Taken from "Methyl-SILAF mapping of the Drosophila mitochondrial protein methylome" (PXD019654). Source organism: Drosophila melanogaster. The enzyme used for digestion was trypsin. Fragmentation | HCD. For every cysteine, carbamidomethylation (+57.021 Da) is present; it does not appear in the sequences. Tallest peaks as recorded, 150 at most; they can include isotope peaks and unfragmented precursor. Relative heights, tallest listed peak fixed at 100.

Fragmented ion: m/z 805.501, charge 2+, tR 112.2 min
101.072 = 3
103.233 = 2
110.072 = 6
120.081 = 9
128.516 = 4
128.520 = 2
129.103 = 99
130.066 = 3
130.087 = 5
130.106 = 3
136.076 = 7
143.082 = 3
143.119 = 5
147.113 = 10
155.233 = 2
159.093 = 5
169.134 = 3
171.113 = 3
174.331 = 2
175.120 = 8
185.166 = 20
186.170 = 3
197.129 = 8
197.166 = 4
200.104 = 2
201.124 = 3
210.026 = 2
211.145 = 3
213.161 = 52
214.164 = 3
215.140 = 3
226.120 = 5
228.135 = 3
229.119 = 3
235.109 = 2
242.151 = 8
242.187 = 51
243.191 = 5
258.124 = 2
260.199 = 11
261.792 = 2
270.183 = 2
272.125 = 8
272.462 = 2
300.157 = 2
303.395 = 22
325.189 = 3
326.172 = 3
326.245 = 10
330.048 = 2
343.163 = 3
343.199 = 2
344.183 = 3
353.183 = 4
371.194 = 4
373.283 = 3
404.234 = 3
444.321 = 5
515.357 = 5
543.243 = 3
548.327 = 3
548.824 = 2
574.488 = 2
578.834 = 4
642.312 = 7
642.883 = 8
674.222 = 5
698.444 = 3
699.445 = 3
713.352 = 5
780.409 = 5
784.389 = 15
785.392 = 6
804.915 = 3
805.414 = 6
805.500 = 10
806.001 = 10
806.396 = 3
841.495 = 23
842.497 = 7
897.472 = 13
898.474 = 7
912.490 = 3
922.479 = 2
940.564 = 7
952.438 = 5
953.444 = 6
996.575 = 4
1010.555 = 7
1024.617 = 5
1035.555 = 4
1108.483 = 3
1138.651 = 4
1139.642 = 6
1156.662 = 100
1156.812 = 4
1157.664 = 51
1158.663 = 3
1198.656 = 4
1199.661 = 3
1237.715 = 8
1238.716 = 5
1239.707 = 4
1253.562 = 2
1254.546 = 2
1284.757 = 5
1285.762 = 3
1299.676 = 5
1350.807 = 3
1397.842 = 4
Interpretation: LVLKPGSTAEVAAILK
Assignment confidence: near certain
Modified residues: none
Theoretical neutral mass: 1608.9814 Da
Intensity explained: 61%
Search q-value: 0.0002
Precursor neutral mass: 1608.987 Da
Order taken from the database: L1-V2, P5-E10
Peak labels: 147.11 [y1 +K], 260.20 [y2 +L], 373.28 [y3 +I], 444.32 [y4 +A], 515.36 [y5 +A], 1156.66 [y12], 578.83 [y12^2], 1284.76 [y13 +K], 642.88 [y13^2], 1397.84 [y14 +L], 213.16 [b2 +LV], 326.25 [b3 +L], 996.58 [b10], 548.33 [b11^2 +V], 1237.72 [b13 +AA], 1350.81 [b14 +I], 129.10 [y1-H2O], 130.09 [y1-NH3], 242.19 [y2-H2O], 1138.65 [y12-H2O], 1139.64 [y12-NH3], 185.17 [a2], 805.50 [precursor^2], 242.15 [internal VAA], 300.16 [internal AEV], 343.16 [internal PGST], 371.19 [internal AEVA], 543.24 [internal PGSTAE], 130.11 [y1-H2O isotope], 186.17 [a2 isotope], 214.16 [b2 isotope], 243.19 [y2-H2O isotope], 548.82 [b11^2 isotope], 806.00 [precursor^2 isotope], 1157.66 [y12 isotope], 1158.66 [y12 2nd isotope], 1238.72 [b13 isotope], 1285.76 [y13 isotope]